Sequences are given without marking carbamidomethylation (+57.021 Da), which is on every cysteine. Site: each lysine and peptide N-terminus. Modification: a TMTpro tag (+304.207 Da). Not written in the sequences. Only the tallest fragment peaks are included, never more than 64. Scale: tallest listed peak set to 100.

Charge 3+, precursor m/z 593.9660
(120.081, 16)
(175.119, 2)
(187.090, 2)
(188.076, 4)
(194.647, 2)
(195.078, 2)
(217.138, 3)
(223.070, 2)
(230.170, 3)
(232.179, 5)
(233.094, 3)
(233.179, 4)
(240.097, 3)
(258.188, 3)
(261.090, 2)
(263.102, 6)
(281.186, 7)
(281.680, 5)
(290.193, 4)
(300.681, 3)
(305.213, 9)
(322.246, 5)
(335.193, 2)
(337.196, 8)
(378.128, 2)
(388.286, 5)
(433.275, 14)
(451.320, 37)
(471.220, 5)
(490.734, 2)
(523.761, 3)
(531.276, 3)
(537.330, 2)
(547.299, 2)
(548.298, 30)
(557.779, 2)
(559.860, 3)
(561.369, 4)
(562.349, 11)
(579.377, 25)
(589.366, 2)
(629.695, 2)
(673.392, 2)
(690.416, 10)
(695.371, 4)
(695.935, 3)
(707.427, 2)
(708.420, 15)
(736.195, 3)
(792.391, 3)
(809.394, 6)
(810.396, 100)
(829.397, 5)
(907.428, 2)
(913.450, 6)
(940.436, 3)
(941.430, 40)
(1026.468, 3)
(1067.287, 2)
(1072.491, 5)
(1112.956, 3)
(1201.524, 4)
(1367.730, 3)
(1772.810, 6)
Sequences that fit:
1) QDFN[Deamidated]MMEQK | 99%
Mods: deamidation on N4
Chemical formula: C64[13C]14H124N14[15N]4O24S2
Calculated mass: 1778.8828 Da
Intensity explained: 72%
Cleavages seen: 8 of 8
Residues whose order the peaks leave open: none
Annotated peaks: 810.396 [b4], 941.430 [b5], 451.320 [y1], 548.298 [b2], 579.377 [y2], 120.081 [immonium F], 708.420 [y3], 433.275 [b1], 562.349 [y2-NH3], 690.416 [y3-H2O], 305.213 [intact tag], 263.102 [DF internal], 281.680 [y2-NH3^2], 1072.491 [b6], 561.369 [y2-H2O], 290.193 [y2^2], 1201.524 [b7], 695.371 [b3], 233.094 [ME-CO internal], 792.391 [b4-H2O], 531.276 [b2-NH3], 261.090 [ME internal], 378.128 [DFN[Deamidated] internal]

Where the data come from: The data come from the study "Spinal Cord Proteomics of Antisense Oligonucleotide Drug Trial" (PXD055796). Source organism: Homo sapiens. Urea lysis, LysC/trypsin digestion, HLB desalting, TMT labelling with a pooled internal standard per batch, high-pH reversed-phase offline fractionation, nano C18 180-min gradient, data-dependent HCD MS/MS on Orbitrap Astral. Sample details: run type: fraction series; material: spinal cord tissue; extract: high-pH reversed-phase peptide fraction; fraction: 60. Cleaved with trypsin. Instrument: Orbitrap Astral (fragmentation by HCD).